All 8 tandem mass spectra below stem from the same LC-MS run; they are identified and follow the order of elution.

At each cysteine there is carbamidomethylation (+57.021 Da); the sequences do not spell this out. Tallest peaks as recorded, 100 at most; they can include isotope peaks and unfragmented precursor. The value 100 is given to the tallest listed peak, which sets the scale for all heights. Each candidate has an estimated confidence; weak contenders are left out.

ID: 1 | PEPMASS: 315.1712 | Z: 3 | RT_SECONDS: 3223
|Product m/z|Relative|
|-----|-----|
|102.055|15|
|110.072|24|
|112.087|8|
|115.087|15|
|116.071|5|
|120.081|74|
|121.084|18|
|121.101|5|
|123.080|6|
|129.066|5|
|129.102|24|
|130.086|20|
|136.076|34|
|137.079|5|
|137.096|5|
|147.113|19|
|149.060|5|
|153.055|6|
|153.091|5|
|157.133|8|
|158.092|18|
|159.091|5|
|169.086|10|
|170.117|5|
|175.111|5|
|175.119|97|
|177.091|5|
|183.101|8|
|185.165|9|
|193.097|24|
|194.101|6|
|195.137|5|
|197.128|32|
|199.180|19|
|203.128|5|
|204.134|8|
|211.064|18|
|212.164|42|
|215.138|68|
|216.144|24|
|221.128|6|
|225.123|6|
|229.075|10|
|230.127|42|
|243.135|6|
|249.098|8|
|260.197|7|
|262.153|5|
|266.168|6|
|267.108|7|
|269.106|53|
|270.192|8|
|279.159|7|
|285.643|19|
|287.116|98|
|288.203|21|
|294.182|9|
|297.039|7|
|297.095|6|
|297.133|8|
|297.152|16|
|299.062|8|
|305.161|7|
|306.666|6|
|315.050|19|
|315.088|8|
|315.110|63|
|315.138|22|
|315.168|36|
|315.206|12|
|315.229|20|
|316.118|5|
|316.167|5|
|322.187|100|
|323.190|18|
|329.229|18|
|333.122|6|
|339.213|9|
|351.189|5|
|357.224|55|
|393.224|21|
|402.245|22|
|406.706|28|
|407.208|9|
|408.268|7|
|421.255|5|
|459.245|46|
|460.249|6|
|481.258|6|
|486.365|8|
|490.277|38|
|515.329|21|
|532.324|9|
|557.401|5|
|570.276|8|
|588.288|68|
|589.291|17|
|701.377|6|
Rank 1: IEIEHFR
Est. probability: 0.99
Other possibilities: nothing close
Theoretical neutral mass: 942.4923 Da; Precursor mass error: -0.6 ppm; Backbone bonds with an ion: 5 of 6; Residues whose order the peaks leave open: I1-E2
Interpreted peaks: 102.055: immonium E | 110.072: immonium H | 112.087: immonium R-NH3 | 120.081: immonium F | 121.084: immonium F 13C | 158.092: y1-NH3+ | 175.119: y1+ | 215.138: a2+ | 216.144: a2+ 13C | 225.123: b2-H2O+ | 230.127: y3++ | 243.135: b2+ | 249.098: int. EH-H2O | 267.108: int. EH | 285.643: y4-H2O++ | 305.161: y2-NH3+ | 322.187: y2+ | 323.190: y2+ 13C | 351.189: y5++ | 406.706: y6-H2O++ | 407.208: y6-H2O++ 13C | 459.245: y3+ | 460.249: y3+ 13C | 570.276: y4-H2O+ | 588.288: y4+ | 589.291: y4+ 13C | 701.377: y5+

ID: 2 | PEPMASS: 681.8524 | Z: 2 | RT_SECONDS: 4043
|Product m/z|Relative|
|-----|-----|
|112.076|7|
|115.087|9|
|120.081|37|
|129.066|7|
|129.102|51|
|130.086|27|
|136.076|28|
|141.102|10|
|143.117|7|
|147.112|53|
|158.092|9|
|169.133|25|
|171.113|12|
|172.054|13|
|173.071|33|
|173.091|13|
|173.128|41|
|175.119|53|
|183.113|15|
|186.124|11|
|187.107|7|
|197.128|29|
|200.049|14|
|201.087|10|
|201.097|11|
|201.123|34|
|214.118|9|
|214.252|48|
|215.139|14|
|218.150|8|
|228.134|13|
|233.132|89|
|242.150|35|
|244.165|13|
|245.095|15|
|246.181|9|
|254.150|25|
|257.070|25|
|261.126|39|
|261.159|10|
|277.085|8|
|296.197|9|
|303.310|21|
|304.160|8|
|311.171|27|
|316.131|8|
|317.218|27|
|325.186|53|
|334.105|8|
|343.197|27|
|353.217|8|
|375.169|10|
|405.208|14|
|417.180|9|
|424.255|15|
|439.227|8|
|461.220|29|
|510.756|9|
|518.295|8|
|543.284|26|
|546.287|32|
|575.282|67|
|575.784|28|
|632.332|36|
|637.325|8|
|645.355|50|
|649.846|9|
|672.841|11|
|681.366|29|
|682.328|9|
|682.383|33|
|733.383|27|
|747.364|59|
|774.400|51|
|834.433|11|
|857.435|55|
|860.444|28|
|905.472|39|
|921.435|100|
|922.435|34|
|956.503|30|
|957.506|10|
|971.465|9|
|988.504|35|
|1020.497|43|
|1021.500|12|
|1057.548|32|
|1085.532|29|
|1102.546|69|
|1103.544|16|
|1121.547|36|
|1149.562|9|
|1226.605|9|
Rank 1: AGLTVM[Oxidation]EVNDAVK
Est. probability: 0.99
Other possibilities: nothing close
Theoretical neutral mass: 1361.6861 Da; Precursor mass error: +3.1 ppm; Backbone bonds with an ion: 10 of 12; Residues whose order the peaks leave open: A1-G2, N9-D10
Interpreted peaks: 129.066: b2+ | 129.102: y1-H2O+ | 130.086: y1-NH3+ | 147.112: y1+ | 242.150: b3+ | 246.181: y2+ | 317.218: y3+ | 325.186: b4-H2O+ | 343.197: b4+ | 424.255: b5-H2O+ | 461.220: y8++ | 510.756: y9++ | 546.287: y5+ | 637.325: y12-H2O++ | 645.355: y6+ | 649.846: p-CH4SO++ | 672.841: p-H2O++ | 774.400: y7+ | 857.435: y8-CH4SO+ | 921.435: y8+ | 922.435: y8+ 13C | 956.503: y9-CH4SO+ | 957.506: y9-CH4SO+ 13C | 1020.497: y9+ | 1021.500: y9+ 13C | 1057.548: y10-CH4SO+ | 1121.547: y10+
Looks chimeric with: M[Oxidation]LNQLDNLTER, charge 2, m/z 681.84; its peaks: 175.119: y1+ | 261.126: b2+ | 304.160: y2+ | 375.169: b3+ | 405.208: y3+ | 518.295: y4+ | 632.332: y5+ | 747.364: y6+ | 860.444: y7+ | 988.504: y8+ | 1102.546: y9+

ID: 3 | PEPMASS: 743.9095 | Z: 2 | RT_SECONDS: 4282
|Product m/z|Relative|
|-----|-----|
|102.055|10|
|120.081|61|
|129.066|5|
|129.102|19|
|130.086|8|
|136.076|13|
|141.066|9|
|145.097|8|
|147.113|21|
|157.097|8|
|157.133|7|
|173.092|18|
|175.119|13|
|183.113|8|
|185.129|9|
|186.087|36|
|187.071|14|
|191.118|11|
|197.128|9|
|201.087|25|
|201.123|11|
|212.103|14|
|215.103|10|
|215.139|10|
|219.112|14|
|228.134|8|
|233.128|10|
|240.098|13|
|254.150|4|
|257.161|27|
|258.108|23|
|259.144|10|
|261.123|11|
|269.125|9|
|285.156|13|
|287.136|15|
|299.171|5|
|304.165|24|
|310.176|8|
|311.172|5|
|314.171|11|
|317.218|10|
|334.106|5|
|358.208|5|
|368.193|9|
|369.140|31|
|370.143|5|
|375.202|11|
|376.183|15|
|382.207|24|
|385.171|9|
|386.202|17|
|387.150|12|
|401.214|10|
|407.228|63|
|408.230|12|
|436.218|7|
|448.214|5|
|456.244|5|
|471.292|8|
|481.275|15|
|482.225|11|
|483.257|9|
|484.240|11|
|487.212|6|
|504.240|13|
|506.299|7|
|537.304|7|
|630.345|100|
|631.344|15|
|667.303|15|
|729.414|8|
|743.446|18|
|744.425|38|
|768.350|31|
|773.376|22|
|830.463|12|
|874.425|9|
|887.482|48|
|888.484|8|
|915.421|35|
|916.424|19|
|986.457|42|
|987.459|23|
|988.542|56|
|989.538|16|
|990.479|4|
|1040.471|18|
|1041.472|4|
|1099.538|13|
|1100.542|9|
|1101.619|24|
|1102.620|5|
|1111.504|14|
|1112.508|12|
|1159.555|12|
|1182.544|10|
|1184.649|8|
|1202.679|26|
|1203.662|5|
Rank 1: GGAVTLTGTVPSEAVK
Est. probability: 0.99
Other possibilities: nothing close
Theoretical neutral mass: 1485.8039 Da; Precursor mass error: +0.4 ppm; Backbone bonds with an ion: 9 of 15; Residues whose order the peaks leave open: G1-A3, L6-T7, P11-E13, A14-V15
Interpreted peaks: 102.055: immonium E | 129.102: y1-H2O+ | 130.086: y1-NH3+ | 147.113: y1+ | 186.087: b3+ | 228.134: int. GAV | 257.161: a4+ | 285.156: b4+ | 317.218: y3+ | 358.208: a5+ | 368.193: b5-H2O+ | 385.171: int. PSEA | 386.202: b5+ | 481.275: b6-H2O+ | 484.240: int. PSEAV | 630.345: y6+ | 631.344: y6+ 13C | 729.414: y7+ | 830.463: y8+ | 887.482: y9+ | 888.484: y9+ 13C | 1101.619: y11+ | 1102.620: y11+ 13C | 1184.649: y12-H2O+
Looks chimeric with: EGAELAFTYQNDK, charge 2, m/z 743.35; its peaks: 187.071: b2+ | 258.108: b3+ | 376.183: y3+ | 387.150: b4+ | 504.240: y4+ | 667.303: y5+ | 768.350: y6+ | 915.421: y7+ | 986.457: y8+ | 1099.538: y9+

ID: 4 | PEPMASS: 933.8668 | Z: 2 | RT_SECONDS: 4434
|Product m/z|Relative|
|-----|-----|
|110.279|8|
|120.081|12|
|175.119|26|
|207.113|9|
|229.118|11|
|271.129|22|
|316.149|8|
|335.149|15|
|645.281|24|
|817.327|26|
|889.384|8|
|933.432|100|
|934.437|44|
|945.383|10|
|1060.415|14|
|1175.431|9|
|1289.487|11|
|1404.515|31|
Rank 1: IDSFDNDDQGDYFCR
Est. probability: 0.99
Other possibilities: nothing close
Theoretical neutral mass: 1865.7163 Da; Precursor mass error: +1.5 ppm; Backbone bonds with an ion: 11 of 14; Residues whose order the peaks leave open: I1-D2, G10-D11, Y12-F13
Interpreted peaks: 120.081: immonium F | 175.119: y1+ | 229.118: b2+ | 316.149: b3+ | 335.149: y2+ | 645.281: y4+ | 817.327: y6+ | 945.383: y7+ | 1060.415: y8+ | 1175.431: y9+ | 1289.487: y10+ | 1404.515: y11+

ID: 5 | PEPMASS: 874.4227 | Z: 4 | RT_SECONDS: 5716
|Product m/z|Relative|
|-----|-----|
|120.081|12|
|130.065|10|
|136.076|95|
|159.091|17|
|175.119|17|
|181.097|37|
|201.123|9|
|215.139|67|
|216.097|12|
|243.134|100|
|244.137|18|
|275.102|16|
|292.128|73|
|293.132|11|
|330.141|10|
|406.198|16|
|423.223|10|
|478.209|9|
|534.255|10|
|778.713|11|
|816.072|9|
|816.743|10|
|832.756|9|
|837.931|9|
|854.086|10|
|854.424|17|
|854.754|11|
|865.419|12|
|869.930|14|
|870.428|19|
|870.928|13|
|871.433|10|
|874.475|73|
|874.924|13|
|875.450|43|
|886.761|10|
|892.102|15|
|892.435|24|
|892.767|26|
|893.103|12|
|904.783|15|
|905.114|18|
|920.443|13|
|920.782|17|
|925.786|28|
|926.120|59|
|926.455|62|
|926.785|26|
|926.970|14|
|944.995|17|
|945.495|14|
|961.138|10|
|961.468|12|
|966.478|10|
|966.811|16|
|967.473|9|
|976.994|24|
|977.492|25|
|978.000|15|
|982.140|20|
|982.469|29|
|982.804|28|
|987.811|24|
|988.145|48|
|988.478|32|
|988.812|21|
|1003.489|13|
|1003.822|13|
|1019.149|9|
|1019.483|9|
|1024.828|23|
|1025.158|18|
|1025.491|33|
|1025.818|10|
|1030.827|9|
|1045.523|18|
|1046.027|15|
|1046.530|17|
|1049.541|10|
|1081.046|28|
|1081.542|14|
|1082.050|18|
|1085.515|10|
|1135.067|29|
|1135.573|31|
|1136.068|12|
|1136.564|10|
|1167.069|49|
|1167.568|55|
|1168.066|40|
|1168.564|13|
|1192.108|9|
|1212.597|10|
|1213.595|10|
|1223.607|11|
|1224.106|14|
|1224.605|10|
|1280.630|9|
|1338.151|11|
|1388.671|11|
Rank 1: LEYQWTNNIGDAHTIGTRPDNGM[Oxidation]LSLGVSYR
Est. probability: 0.99
Other possibilities: nothing close
Theoretical neutral mass: 3493.6685 Da; Precursor mass error: -1.9 ppm; Backbone bonds with an ion: 14 of 30; Residues whose order the peaks leave open: L1-E2, G10-D11, T14-I15, G16-D20, N21-Y30
Interpreted peaks: 136.076: immonium Y | 159.091: immonium W | 175.119: y1+ | 201.123: int. LS | 215.139: a2+ | 216.097: int. TN | 243.134: b2+ | 244.137: b2+ 13C | 292.128: int. YQ | 293.132: int. YQ 13C | 330.141: int. TNN | 406.198: b3+ | 478.209: int. YQW | 534.255: b4+ | 816.072: y23+++ | 837.931: y16-CH4SO++ | 854.086: y24+++ | 854.424: y24+++ 13C | 854.754: y24+++ 13C2 | 869.930: y16++ | 870.428: y16++ 13C | 870.928: y16++ 13C2 | 871.433: y16++ 13C3 | 892.102: y25+++ | 892.435: y25+++ 13C | 892.767: y25+++ 13C2 | 893.103: y25+++ 13C3 | 925.786: y26+++ | 926.120: y26+++ 13C | 926.455: y26+++ 13C2 | 926.785: y26+++ 13C3 | 944.995: y18-CH4SO++ | 945.495: y18-CH4SO++ 13C | 976.994: y18++ | 977.492: y18++ 13C | 978.000: y18++ 13C2 | 987.811: y27+++ | 988.145: y27+++ 13C | 988.478: y27+++ 13C2 | 988.812: y27+++ 13C3 | 1045.523: y19++ | 1046.027: y19++ 13C | 1046.530: y19++ 13C2 | 1081.046: y20++ | 1081.542: y20++ 13C | 1082.050: y20++ 13C2 | 1135.067: y22-CH4SO++ | 1135.573: y22-CH4SO++ 13C | 1136.068: y22-CH4SO++ 13C2 | 1136.564: y22-CH4SO++ 13C3 | 1167.069: y22++ | 1167.568: y22++ 13C | 1168.066: y22++ 13C2 | 1168.564: y22++ 13C3 | 1212.597: y11+ | 1213.595: y11+ 13C | 1223.607: y23++ | 1224.106: y23++ 13C | 1224.605: y23++ 13C2 | 1280.630: y24++

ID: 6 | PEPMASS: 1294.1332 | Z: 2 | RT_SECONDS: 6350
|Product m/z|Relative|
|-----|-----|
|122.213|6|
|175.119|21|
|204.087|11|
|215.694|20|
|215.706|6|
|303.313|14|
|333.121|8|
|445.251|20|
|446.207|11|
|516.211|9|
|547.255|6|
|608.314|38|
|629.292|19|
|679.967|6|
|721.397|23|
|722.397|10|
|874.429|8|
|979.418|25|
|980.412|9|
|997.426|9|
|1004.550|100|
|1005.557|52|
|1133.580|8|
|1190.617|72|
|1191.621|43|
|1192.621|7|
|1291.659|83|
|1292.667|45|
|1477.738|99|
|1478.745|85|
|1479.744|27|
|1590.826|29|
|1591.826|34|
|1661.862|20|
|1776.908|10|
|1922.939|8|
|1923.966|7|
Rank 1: EYASTIM[Oxidation]NAIWTGEPSVIYGNVR
Est. probability: 0.99
Other possibilities: nothing close
Theoretical neutral mass: 2586.2424 Da; Precursor mass error: +3.6 ppm; Backbone bonds with an ion: 11 of 22; Residues whose order the peaks leave open: E1-I6, M7-N8, G13-E14, P15-V17, G20-V22
Interpreted peaks: 175.119: y1+ | 333.121: int. M[Oxidation]NA | 445.251: y4+ | 446.207: int. IM[Oxidation]NA | 608.314: y5+ | 721.397: y6+ | 722.397: y6+ 13C | 979.418: b9-H2O+ | 997.426: b9+ | 1004.550: y9+ | 1005.557: y9+ 13C | 1190.617: y11+ | 1191.621: y11+ 13C | 1192.621: y11+ 13C2 | 1291.659: y12+ | 1292.667: y12+ 13C | 1477.738: y13+ | 1478.745: y13+ 13C | 1479.744: y13+ 13C2 | 1590.826: y14+ | 1591.826: y14+ 13C | 1661.862: y15+ | 1922.939: y17+

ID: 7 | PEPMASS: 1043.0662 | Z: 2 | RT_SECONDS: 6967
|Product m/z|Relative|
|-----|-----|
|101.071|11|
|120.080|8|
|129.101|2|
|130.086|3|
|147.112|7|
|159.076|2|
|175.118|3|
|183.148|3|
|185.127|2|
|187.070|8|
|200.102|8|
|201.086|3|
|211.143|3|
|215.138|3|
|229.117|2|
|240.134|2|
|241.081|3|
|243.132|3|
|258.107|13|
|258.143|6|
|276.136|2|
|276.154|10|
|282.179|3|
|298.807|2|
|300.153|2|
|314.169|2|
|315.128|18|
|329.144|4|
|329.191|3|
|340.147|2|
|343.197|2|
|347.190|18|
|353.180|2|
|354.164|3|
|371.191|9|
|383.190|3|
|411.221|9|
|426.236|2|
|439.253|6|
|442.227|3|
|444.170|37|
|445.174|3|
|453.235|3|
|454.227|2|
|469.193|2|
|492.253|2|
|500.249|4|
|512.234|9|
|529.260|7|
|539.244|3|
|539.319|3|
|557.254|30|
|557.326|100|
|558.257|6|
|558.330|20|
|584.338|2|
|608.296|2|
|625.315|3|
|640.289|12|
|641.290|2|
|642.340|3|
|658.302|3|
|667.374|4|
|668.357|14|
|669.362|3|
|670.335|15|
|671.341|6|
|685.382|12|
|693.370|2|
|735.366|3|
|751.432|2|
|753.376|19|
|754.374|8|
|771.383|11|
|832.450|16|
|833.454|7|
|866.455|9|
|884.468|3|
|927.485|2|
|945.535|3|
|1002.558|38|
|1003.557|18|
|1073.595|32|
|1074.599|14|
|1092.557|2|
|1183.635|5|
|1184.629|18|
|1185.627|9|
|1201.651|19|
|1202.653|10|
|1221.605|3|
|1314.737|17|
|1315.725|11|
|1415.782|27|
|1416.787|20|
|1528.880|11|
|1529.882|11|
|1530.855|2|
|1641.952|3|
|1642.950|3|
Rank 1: DAQELLTLQAGLFQPLAEK
Est. probability: 0.99
Other possibilities: nothing close
Theoretical neutral mass: 2084.1154 Da; Precursor mass error: +1.2 ppm; Backbone bonds with an ion: 16 of 18; Residues whose order the peaks leave open: D1-A2, P15-L16
Interpreted peaks: 101.071: immonium Q | 120.080: immonium F | 129.101: y1-H2O+ | 130.086: y1-NH3+ | 147.112: y1+ | 159.076: a2+ | 183.148: int. PL-CO | 185.127: int. LA | 187.070: b2+ | 200.102: int. AQ | 201.086: int. AE | 211.143: int. PL | 215.138: int. LT | 243.132: int. EL | 258.107: int. QE | 258.143: y2-H2O+ | 276.154: y2+ | 282.179: int. PLA | 314.169: int. LAE | 315.128: b3+ | 329.144: int. AQE | 343.197: int. TLQ | 347.190: y3+ | 353.180: int. QEL-H2O | 371.191: int. QEL | 411.221: int. PLAE | 442.227: int. AQEL | 444.170: b4+ | 445.174: b4+ 13C | 529.260: a5+ | 539.244: b5-H2O+ | 539.319: y5-H2O+ | 557.254: b5+ | 557.326: y5+ | 558.257: b5+ 13C | 558.330: y5+ 13C | 642.340: a6+ | 667.374: y6-H2O+ | 668.357: y6-NH3+ | 669.362: y6-NH3+ 13C | 670.335: b6+ | 671.341: b6+ 13C | 685.382: y6+ | 753.376: b7-H2O+ | 754.374: b7-H2O+ 13C | 771.383: b7+ | 832.450: y7+ | 833.454: y7+ 13C | 866.455: b8-H2O+ | 884.468: b8+ | 945.535: y8+ | 1002.558: y9+ | 1003.557: y9+ 13C | 1073.595: y10+ | 1074.599: y10+ 13C | 1183.635: y11-H2O+ | 1184.629: y11-NH3+ | 1185.627: y11-NH3+ 13C | 1201.651: y11+ | 1202.653: y11+ 13C | 1314.737: y12+ | 1415.782: y13+ | 1416.787: y13+ 13C | 1641.952: y15+ | 1642.950: y15+ 13C

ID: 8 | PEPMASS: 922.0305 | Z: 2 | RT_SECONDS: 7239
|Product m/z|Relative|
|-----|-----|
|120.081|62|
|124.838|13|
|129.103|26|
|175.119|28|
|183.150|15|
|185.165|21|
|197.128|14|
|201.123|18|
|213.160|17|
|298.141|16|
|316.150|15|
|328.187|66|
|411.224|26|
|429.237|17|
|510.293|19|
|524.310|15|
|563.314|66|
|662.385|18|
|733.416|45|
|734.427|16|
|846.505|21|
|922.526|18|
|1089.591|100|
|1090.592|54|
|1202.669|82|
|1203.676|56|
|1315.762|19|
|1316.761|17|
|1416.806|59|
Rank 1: VLDVTLLNELAVSSLTR
Est. probability: 0.99
Other possibilities: nothing close
Theoretical neutral mass: 1842.0462 Da; Precursor mass error: +0.1 ppm; Backbone bonds with an ion: 11 of 16; Residues whose order the peaks leave open: V1-L2, N8-E9, S13-T16
Interpreted peaks: 175.119: y1+ | 185.165: a2+ | 201.123: int. VT | 213.160: b2+ | 298.141: int. DVT-H2O | 316.150: int. DVT | 328.187: b3+ | 429.237: int. LDVT | 510.293: b5-H2O+ | 563.314: y5+ | 662.385: y6+ | 733.416: y7+ | 846.505: y8+ | 1089.591: y10+ | 1090.592: y10+ 13C | 1202.669: y11+ | 1203.676: y11+ 13C | 1315.762: y12+ | 1316.761: y12+ 13C | 1416.806: y13+

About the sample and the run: Protease: trypsin. What were the spectra measured on? Q Exactive HF.